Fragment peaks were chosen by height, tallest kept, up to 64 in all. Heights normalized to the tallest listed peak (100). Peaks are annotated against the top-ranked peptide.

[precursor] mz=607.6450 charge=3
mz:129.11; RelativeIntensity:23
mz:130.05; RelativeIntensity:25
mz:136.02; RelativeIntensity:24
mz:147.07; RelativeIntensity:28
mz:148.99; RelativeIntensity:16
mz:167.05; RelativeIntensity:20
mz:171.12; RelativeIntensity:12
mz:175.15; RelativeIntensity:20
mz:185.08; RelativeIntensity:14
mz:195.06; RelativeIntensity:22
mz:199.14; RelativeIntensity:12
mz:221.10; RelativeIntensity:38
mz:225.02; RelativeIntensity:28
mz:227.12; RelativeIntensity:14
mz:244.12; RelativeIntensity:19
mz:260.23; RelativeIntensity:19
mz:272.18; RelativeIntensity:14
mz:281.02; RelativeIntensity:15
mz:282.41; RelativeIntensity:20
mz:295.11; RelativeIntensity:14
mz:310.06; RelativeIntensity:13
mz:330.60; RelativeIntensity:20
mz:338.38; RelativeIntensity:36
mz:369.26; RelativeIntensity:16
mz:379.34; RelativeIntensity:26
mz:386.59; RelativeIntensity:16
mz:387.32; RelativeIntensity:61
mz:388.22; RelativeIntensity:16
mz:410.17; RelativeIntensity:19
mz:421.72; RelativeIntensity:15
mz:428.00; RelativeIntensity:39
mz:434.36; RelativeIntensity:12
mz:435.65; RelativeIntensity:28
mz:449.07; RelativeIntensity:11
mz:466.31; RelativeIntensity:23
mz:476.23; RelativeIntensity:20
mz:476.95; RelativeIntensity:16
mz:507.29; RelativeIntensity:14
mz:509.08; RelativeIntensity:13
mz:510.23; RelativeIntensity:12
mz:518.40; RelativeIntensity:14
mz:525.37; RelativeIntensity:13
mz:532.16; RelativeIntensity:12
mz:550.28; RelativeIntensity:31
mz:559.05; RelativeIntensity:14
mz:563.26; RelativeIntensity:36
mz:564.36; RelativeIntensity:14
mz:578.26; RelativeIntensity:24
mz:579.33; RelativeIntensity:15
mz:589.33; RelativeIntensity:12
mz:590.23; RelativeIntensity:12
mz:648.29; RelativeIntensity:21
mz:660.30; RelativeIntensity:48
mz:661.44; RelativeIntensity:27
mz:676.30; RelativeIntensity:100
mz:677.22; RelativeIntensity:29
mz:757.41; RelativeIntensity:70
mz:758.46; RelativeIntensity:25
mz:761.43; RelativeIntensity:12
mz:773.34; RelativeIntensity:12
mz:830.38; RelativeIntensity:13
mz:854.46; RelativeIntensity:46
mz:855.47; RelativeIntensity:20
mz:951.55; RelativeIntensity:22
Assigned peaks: 129.11: a1; 171.12: b3++; 175.15: y1; 185.08: y3++; 227.12: b2-NH3; 244.12: b2; 272.18: y2; 338.38: b7-H3PO4++; 369.26: y3; 379.34: y7++; 387.32: b7++; 410.17: b4-H3PO4; 428.00: y8++; 435.65: b8++; 466.31: y4; 476.23: y9++; 507.29: b5-H3PO4; 563.26: y5; 564.36: y5 isotope; 578.26: b6-H3PO4; 660.30: y6; 661.44: y6 isotope; 676.30: b6; 677.22: b6 isotope; 757.41: y7; 758.46: y7 isotope; 773.34: b7; 854.46: y8; 855.47: y8 isotope; 951.55: y9
Top candidate: RSPS[Phospho]PAPPPPPPPPPPR
Conf.: 98%
Calculated mass: 1819.9135 Da
Mass error: -0.2 ppm
Explained intensity: 59%
Bonds covered: 13 of 16
Protein match: Serine/arginine repetitive matrix protein 1 (Srrm1, Q52KI8)
Position in protein: 571-587
Taxon: Mus musculus
Neutral mass: 1819.913 Da
Order not shown by the fragments: R1-S2, S4-A6

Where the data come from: The sample was prepared from Mus musculus. Source instrument: Orbitrap Fusion Lumos. Fragment m/z values are accurate only to about 0.5.